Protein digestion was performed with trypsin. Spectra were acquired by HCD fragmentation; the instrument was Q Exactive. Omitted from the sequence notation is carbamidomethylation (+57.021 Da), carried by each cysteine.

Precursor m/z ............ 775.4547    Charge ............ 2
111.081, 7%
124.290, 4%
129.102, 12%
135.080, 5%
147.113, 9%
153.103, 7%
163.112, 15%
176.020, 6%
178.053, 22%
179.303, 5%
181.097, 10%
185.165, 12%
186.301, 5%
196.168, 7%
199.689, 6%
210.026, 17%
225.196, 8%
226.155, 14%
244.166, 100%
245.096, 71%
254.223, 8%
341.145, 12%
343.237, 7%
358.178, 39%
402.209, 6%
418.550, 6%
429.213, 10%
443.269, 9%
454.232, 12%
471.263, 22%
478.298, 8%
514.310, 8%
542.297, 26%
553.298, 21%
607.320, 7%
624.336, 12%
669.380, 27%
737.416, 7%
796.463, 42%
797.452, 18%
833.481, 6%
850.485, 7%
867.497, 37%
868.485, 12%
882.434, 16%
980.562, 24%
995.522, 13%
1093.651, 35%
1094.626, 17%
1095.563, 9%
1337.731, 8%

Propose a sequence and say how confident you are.
  LVPM[Oxidation]LLAPENLVPK [very strong]

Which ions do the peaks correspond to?
y2 = 244.166, y7 = 796.463, int PM[Oxidation]L = 358.178, y8 = 867.497, y10 = 1093.651, y12 2+ = 669.380, b9 = 980.562, int PM[Oxidation]LL = 471.263, int PENLV = 553.298, y2-H2O = 226.155, y1-H2O = 129.102, a2 = 185.165, int PENL = 454.232, int PEN = 341.145, y1 = 147.113, y12 = 1337.731, y3 = 343.237, b8-H2O = 833.481

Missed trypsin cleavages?
No site was missed.

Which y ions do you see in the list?
y1, y2, y3, y7, y8, y10 and y12.